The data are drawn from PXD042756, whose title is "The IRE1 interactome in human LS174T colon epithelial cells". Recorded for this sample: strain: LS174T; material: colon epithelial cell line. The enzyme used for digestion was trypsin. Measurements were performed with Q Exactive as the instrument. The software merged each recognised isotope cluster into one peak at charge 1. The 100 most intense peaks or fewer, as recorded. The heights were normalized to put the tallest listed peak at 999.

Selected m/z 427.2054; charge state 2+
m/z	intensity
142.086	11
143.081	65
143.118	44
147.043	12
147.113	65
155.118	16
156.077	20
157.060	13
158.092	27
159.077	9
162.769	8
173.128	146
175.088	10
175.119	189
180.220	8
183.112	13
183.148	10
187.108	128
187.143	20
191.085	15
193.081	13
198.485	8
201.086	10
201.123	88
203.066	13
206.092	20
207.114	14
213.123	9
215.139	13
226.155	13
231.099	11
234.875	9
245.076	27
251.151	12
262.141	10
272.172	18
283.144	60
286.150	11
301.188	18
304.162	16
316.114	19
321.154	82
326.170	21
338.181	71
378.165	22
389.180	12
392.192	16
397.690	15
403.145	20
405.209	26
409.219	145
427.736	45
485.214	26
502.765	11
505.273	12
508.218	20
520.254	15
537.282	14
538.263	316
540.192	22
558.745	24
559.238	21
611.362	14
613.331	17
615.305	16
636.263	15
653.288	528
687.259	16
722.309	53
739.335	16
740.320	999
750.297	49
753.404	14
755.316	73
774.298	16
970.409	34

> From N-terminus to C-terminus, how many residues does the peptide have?
Length: 7 residues.

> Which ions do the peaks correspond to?
175.119 y1; 338.181 y2; 409.219 y3; 538.263 y4; 653.288 y5; 740.320 y6; 201.123 b2; 158.092 y1-NH3; 321.154 y2-NH3; 392.192 y3-NH3; 520.254 y4-H2O; 636.263 y5-NH3; 722.309 y6-H2O; 183.112 b2-H2O; 173.128 a2; 201.086 internal-EA; 203.066 internal-SD; 245.076 internal-DE; 316.114 internal-DEA; 403.145 internal-SDEA

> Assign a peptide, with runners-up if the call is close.
* LSDEAYR (99%)

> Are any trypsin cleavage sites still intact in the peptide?
Missed sites: 0.

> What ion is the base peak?
The signal at m/z 740.320 is annotated y6: the last 6 residues (SDEAYR), charge 1+.

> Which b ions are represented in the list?
b2.

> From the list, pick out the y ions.
y1, y2, y3, y4, y5 and y6.